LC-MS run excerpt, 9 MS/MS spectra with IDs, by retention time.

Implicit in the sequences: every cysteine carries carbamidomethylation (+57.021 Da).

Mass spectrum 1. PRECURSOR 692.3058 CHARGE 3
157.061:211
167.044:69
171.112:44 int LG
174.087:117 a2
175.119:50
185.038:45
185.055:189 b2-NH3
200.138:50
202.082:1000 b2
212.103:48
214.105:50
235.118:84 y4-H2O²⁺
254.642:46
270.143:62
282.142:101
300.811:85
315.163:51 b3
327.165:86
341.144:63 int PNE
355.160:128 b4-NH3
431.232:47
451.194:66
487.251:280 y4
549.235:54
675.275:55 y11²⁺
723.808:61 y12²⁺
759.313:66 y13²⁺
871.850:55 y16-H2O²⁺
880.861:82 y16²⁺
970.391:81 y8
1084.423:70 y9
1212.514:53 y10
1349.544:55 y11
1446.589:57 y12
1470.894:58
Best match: SNLGADAPHQNGECHPNEK [0.90]
Molecular formula: C83H127N29O32S; Observed mass: 2073.896 Da

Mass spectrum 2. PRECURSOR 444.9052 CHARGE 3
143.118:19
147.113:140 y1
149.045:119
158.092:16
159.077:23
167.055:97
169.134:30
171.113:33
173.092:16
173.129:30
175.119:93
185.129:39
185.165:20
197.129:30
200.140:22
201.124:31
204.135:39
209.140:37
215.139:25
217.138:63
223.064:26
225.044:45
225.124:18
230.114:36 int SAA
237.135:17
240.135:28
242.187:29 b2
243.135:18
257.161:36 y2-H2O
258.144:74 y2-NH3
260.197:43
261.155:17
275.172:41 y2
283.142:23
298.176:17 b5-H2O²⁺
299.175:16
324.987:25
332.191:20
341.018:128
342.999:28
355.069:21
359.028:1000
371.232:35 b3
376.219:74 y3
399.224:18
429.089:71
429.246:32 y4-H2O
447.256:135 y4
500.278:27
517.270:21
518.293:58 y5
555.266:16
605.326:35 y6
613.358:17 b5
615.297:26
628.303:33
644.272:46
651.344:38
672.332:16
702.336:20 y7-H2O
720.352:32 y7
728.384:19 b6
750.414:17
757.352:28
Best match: LKELEDSAATQK [0.99]
Molecular formula: C56H97N15O22; Observed mass: 1331.694 Da

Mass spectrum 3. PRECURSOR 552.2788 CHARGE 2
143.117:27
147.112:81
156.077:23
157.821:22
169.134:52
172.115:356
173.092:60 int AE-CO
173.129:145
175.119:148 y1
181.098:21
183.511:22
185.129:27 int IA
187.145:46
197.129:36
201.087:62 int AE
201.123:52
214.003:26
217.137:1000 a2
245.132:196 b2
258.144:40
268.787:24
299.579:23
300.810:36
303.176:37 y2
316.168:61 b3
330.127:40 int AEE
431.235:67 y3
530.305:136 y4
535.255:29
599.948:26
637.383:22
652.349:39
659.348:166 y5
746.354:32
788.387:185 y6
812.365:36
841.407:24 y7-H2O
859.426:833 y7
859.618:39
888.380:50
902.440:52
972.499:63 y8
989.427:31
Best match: MIAEEVQQR [0.99]
Molecular formula: C45H78N14O16S; Observed mass: 1102.543 Da

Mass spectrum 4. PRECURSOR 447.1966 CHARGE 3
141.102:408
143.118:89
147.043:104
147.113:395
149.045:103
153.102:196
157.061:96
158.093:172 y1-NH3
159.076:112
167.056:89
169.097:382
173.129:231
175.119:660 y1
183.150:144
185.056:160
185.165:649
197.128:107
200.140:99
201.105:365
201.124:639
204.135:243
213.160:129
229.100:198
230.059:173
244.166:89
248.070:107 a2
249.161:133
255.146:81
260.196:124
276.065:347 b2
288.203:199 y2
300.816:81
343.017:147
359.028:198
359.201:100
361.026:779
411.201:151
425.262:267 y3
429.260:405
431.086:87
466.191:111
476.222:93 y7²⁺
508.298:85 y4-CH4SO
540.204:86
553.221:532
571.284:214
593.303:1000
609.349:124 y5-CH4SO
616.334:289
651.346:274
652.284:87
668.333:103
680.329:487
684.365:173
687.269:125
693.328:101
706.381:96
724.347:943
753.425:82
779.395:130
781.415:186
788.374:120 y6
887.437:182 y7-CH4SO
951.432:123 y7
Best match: CDIYDTM(ox)HLR [0.90]
Molecular formula: C55H86N16O19S2; Observed mass: 1338.568 Da

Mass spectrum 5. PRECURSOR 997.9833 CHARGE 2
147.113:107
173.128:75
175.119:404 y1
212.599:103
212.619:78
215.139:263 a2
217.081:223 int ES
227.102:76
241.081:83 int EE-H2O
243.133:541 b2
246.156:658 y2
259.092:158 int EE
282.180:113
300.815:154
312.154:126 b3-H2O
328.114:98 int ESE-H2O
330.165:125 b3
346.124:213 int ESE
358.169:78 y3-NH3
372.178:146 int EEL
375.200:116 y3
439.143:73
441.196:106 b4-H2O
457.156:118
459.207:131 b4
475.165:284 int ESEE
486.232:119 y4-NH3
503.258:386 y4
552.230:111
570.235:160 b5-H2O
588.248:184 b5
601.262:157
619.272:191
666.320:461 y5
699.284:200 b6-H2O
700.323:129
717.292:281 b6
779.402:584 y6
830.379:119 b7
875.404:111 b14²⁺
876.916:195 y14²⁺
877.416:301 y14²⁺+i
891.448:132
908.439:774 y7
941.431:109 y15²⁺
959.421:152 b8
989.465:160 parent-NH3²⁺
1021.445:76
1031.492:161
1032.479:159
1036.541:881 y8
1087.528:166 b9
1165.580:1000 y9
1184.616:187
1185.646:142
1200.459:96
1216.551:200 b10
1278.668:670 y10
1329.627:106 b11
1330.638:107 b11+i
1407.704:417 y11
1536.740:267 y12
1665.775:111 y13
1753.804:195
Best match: LESEEELEKELYQEAR [0.99]
Molecular formula: C85H135N21O34; Observed mass: 1993.952 Da

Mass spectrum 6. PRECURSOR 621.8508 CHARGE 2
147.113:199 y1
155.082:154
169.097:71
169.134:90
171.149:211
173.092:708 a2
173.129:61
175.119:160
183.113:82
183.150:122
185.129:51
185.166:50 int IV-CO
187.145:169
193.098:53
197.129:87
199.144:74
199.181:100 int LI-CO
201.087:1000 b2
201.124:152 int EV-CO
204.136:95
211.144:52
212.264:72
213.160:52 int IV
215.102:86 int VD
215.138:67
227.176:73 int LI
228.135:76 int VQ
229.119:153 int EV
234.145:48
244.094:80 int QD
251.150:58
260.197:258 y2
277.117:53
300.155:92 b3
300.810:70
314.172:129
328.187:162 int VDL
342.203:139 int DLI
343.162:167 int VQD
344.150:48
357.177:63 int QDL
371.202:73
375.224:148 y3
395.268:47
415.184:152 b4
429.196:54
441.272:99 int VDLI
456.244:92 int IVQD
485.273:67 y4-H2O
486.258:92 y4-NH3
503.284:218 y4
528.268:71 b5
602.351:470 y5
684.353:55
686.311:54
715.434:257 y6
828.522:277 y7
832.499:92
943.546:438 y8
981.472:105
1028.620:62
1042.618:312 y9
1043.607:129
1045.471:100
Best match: AEVDLIVQDLK [0.99]
Molecular formula: C55H95N13O19; Observed mass: 1241.687 Da

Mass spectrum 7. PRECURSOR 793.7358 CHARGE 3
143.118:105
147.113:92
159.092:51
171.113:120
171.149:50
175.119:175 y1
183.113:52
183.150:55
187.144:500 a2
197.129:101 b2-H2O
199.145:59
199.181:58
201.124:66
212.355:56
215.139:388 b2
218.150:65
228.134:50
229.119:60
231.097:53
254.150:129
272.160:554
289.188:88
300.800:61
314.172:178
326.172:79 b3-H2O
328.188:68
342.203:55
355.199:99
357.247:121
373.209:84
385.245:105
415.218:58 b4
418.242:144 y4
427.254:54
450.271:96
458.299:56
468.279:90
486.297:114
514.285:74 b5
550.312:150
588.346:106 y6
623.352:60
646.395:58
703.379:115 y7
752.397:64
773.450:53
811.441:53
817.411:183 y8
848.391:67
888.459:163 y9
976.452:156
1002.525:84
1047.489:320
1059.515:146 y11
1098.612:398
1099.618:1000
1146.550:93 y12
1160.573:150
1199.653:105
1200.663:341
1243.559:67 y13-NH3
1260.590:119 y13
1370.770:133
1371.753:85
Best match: LTEAVVTEYLNSGNANDAVSGVR [0.90]
Molecular formula: C100H163N29O38; Observed mass: 2378.186 Da
Probable co-eluting peptide: VVDLLAQDADIVCR (2+), giving 199.15 b2, 314.17 b3, 427.25 b4, 848.39 y7, 976.45 y8, 1047.49 y9, 1160.57 y10

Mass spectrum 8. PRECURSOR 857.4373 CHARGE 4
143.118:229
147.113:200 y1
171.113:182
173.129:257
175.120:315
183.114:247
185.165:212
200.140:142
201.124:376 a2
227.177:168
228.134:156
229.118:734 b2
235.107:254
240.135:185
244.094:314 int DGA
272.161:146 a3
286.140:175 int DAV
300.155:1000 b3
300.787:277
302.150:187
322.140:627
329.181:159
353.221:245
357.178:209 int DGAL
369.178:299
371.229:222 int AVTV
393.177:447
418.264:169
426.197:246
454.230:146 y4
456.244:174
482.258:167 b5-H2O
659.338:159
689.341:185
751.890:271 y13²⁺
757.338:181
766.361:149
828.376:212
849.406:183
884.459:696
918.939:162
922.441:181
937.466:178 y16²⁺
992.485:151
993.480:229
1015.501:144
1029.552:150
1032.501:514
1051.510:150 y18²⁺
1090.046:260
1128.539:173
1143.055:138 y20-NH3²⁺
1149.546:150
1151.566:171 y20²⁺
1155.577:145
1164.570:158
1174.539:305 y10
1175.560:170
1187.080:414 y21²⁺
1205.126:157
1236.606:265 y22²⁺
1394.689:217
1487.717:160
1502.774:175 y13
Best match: IDAVTVDGALVAEADLPHHSLKPIM(ox)AEYYGSK [0.90]
Molecular formula: C153H240N38O49S; Observed mass: 3425.720 Da

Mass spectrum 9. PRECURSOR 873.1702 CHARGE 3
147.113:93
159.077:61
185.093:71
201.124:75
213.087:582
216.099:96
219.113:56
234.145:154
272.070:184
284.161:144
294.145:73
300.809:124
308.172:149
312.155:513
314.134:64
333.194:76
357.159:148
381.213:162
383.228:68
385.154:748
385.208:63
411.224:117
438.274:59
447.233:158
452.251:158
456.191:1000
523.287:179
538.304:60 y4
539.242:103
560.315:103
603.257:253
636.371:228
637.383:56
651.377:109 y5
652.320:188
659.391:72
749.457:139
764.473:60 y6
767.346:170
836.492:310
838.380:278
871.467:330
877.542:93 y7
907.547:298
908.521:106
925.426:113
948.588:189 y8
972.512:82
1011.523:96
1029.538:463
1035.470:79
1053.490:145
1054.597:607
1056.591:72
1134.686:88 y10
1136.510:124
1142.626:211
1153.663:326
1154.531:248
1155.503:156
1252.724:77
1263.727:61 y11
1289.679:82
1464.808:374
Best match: KVPALKDGDFVLAESVAILLYLSR [0.90]
Molecular formula: C122H201N29O34; Observed mass: 2616.489 Da
Probable co-eluting peptide: GIHCAIDASQTPDVVFASILAAFSK (3+), giving 147.11 y1, 234.15 y2, 308.17 b3, 381.21 y3, 452.25 y4, 523.29 y5, 539.24 b5, 636.37 y6, 652.32 b6, 749.46 y7, 767.35 b7, 838.38 b8, 1054.60 y10, 1153.66 y11, 1154.53 b11, 1252.72 y12, 1464.81 y14

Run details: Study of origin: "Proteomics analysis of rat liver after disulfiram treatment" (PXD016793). The specimen is from Rattus norvegicus. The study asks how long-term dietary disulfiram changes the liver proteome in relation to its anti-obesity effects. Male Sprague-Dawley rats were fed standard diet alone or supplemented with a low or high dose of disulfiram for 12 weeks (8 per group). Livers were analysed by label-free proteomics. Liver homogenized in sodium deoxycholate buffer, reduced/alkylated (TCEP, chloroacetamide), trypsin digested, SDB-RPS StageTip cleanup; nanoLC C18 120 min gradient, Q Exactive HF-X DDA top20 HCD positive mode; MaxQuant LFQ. Sample conditions: strain: Sprague-Dawley; material: liver; treatment: disulfiram; dose: 100 mg/kg body weight; medium: standard diet; time: 12 weeks. The proteins underwent trypsin digestion. These are HCD spectra.